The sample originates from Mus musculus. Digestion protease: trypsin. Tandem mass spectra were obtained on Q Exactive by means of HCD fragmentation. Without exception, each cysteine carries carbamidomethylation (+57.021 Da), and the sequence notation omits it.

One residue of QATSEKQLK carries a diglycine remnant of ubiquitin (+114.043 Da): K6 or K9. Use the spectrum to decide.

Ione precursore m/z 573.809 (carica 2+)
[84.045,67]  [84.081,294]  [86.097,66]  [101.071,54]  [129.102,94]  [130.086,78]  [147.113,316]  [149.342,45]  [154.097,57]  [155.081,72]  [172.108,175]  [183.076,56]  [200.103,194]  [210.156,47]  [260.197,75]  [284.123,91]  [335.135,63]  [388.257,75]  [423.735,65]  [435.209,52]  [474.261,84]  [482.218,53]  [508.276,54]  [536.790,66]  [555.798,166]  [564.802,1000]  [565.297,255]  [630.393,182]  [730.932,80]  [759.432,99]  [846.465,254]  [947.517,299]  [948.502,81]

For y1 at 147.113, y2 at 260.197 and y3 at 388.257, K6 gives a match and placement on K9 gives none. It is on K6, making the peptide QATSEK(+114.04)QLK.

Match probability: 99%
Marked peaks: 84.05: E-H2O immonium, 84.08: K-NH3 immonium, 86.10: L/I immonium, 101.07: a1, 129.10: y1-H2O, 130.09: y1-NH3, 147.11: y1, 172.11: a2, 183.08: b2-NH3, 200.10: b2, 260.20: y2, 284.12: b3-NH3, 388.26: y3, 423.74: y6++, 435.21: b7-H2O++, 474.26: y7++, 564.80: precursor-H2O++, 565.30: precursor-NH3++, 630.39: y4, 759.43: y5, 846.47: y6, 947.52: y7